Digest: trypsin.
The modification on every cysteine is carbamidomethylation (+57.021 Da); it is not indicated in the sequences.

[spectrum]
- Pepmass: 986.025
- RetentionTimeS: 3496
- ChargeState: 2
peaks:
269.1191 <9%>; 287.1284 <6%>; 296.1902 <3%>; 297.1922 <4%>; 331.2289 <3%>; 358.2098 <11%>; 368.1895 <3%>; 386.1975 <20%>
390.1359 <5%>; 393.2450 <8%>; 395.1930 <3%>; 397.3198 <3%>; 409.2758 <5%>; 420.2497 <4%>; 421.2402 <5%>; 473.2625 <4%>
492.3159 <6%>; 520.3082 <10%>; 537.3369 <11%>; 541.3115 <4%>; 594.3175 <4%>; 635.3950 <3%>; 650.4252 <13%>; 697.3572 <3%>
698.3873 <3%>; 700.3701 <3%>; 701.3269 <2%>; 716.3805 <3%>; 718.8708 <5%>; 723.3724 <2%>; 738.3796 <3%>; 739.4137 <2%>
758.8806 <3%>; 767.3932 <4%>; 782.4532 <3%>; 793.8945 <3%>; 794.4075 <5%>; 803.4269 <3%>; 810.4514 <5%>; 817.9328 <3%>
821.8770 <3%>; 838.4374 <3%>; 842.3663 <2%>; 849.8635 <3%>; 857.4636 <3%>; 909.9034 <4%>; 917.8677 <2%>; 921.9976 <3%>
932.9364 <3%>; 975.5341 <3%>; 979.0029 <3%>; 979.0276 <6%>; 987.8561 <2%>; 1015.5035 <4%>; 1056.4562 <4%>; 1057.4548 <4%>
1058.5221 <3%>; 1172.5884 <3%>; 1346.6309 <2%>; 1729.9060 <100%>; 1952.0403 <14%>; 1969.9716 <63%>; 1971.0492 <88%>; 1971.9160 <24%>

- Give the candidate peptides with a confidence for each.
  QIPVVLCSTGLSQEQLAK
Confidence: 99%
Other contenders: none in contention

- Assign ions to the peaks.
  331.2289	y3
409.2758	int. IPVV
421.2402	b4-NH3
520.3082	b5-NH3
537.3369	b5
650.4252	b6
698.3873	y6-H2O
716.3805	y6
758.8806	y14-NH3^2+
767.3932	y14^2+
782.4532	a7
803.4269	y7
810.4514	b7
921.9976	y17^2+
1729.9060	y16
1971.0492	prec